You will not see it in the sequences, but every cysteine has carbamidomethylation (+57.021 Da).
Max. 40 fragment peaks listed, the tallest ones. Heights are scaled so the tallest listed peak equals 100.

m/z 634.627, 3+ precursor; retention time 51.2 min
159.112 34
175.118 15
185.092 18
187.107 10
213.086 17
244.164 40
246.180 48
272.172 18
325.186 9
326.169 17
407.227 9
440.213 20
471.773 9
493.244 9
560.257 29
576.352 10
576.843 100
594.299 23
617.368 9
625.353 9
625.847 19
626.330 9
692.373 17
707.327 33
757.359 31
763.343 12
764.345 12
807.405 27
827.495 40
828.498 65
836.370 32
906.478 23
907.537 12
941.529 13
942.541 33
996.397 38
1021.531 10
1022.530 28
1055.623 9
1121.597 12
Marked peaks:
175.118	y1
272.172	y2
560.257	y4
707.327	y5
836.370	y6
996.397	y7
187.107	b2
807.405	b8
906.478	b9
159.112	a2
Leading candidate: SVINHQGAVCEFCQPR (firm)
Elemental formula: C79H124N26O25S2; Intensity explained: 28%; Neutral mass: 1900.859 Da
Probably mixed in: DPLNPIKQDVK [z=2] - b2 213.086, y2 246.180, b3 326.169, b4 440.213, y7 827.495, b9 1021.531

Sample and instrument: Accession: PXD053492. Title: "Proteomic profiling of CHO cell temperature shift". Sampled organism(s): Cricetulus griseus. The sample: strain: CHO-K1 (monoclonal antibody producing); material: cells; medium: SFM-II; treatment: temperature shift to 31 °C. The proteins underwent trypsin digestion. Mass spectrometer: Orbitrap Eclipse. Fragmentation method: HCD.